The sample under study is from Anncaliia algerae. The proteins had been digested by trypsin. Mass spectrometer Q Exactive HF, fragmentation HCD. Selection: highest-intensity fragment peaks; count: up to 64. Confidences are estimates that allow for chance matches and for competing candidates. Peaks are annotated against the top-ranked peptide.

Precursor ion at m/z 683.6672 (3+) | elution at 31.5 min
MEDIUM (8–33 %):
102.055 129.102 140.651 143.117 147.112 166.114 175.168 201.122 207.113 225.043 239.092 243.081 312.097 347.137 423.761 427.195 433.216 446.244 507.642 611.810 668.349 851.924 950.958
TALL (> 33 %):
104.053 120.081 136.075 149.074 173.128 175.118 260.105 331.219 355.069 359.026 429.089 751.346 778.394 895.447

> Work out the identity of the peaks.
mz,ion
175.118,y1
331.219,y2
166.114,y2^2+
446.244,y3
611.810,y10^2+
668.349,y11^2+
778.394,y13^2+
851.924,y14^2+
895.447,y15^2+
260.105,b2
347.137,b3
950.958,y16-NH3^2+
243.081,b2-NH3
104.053,Imm-M
120.081,Imm-F
136.075,Imm-Y

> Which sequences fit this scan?
MQSFGYIGNITYIDDRR
How sure: very strong, 99%

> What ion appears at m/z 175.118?
Peak at m/z 175.118, assigned y1: the last residue (R), charge 1+.

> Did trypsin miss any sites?
1, namely after R16.